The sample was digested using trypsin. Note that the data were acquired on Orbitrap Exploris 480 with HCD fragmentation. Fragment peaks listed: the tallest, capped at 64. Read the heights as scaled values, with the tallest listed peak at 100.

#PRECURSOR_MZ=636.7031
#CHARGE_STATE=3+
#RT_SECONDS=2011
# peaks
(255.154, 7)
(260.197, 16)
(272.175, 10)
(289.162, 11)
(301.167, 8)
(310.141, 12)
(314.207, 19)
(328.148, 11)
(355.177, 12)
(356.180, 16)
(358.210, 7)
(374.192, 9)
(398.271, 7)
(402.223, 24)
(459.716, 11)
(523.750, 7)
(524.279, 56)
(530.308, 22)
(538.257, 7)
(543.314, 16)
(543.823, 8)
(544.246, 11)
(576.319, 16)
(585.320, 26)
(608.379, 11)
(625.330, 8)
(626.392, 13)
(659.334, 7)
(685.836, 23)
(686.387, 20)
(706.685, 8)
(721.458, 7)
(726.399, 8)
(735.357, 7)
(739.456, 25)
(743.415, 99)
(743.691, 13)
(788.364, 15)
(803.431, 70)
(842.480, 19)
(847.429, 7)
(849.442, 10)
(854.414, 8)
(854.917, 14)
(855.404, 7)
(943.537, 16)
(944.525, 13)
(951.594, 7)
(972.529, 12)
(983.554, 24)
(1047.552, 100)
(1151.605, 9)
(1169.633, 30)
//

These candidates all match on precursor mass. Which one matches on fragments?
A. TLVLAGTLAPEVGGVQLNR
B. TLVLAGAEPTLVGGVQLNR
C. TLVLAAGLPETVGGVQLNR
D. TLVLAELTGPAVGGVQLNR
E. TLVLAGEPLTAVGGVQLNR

Candidate C: TLVLAAGLPETVGGVQLNR. For the b and y ions, the match counts are 6 for A, 7 for B, 10 for C, 6 for D and 6 for E.

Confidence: confident, 99%
Peak annotations: {"289.16": "y2", "314.21": "b3", "530.31": "y4", "576.32": "y11-H2O²⁺", "585.32": "y11²⁺", "608.38": "b7-H2O", "626.39": "b7", "686.39": "y6", "721.46": "b8-H2O", "726.40": "y7-NH3", "743.42": "y7", "842.48": "y8", "943.54": "y9", "1151.61": "y11-H2O", "1169.63": "y11"}